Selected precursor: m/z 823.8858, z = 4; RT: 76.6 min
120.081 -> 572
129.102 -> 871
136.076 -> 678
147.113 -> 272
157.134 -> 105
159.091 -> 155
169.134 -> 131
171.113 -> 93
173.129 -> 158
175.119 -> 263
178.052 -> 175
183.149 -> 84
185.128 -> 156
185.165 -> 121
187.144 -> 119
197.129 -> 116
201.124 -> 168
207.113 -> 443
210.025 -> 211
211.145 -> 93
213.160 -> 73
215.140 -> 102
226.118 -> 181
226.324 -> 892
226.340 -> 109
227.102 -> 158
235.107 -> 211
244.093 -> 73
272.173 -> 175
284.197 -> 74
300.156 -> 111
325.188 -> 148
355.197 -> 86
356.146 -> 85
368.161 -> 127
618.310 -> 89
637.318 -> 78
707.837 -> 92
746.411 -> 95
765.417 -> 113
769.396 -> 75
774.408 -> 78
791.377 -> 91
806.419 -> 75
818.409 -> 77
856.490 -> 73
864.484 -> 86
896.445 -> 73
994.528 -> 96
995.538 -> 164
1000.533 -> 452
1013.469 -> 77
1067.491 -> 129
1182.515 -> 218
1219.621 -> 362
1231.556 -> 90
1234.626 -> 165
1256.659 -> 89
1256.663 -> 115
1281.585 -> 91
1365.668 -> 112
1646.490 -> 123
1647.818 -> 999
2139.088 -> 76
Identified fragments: imm(F) at 120.081 | y1-H2O at 129.102 | y1 at 147.113 | y3-H2O^2 at 159.091 | a2 at 173.129 | b2 at 201.124 | y7 at 637.318
First choice: VTEGSQPFAPVFFQSDDKMSLQDTSGSATSK [60%]
Observed mass: 3291.514 Da
Probable co-eluting peptide: FGYVDFESAEDLEK, charge 2, m/z 824.87; its peaks: b3 at 368.161 | y7 at 791.377 | y9 at 1067.491 | y10 at 1182.515 | y11 at 1281.585

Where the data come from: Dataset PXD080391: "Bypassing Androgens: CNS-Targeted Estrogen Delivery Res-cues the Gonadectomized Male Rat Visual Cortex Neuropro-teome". Taxon: Rattus norvegicus. The sample: strain: Brown Norway; material: visual cortex. The enzyme used for digestion was trypsin. The measurements were made on Orbitrap Exploris 480.